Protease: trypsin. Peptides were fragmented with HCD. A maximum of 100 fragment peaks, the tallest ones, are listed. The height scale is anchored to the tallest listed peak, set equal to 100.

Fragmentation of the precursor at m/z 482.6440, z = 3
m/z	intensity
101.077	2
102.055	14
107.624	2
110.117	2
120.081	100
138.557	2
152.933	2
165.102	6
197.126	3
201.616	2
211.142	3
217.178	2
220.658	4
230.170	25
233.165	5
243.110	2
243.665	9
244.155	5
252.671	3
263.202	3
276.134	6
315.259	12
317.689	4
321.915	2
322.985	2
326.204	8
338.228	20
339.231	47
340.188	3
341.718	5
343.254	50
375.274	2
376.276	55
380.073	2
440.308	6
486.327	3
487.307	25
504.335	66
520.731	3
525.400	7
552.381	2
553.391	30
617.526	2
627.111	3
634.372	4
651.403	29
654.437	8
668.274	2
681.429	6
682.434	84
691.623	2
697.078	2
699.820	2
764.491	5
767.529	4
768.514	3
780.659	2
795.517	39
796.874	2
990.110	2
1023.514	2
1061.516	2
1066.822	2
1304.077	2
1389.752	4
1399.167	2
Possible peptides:
- (+229.16)-LPIELFQK(+229.16) (99%)
PTMs: a TMT 6/10/11-plex tag on the N-terminus and a TMT 6/10/11-plex tag on K8 | Chemical formula: C64[13C]8H118N12[15N]2O16 | Precursor error: +2.9 ppm | Backbone bonds with an ion: 7 of 7 | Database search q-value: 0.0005 | Neutral mass: 1444.910 Da | Order not fixed by the main ion series: none
Ion assignments: 376.276 = y1 | 504.335 = y2 | 252.671 = y2^2+ | 651.403 = y3 | 326.204 = y3^2+ | 764.491 = y4 | 343.254 = b1 | 440.308 = b2 | 553.391 = b3 | 682.434 = b4 | 795.517 = b5 | 486.327 = y2-H2O | 487.307 = y2-NH3 | 244.155 = y2-NH3^2+ | 634.372 = y3-NH3 | 317.689 = y3-NH3^2+ | 315.259 = a1 | 525.400 = a3 | 654.437 = a4 | 211.142 = int. PI | 276.134 = int. FQ | 340.188 = int. PIE | 102.055 = immonium E | 120.081 = immonium F | 230.170 = whole tag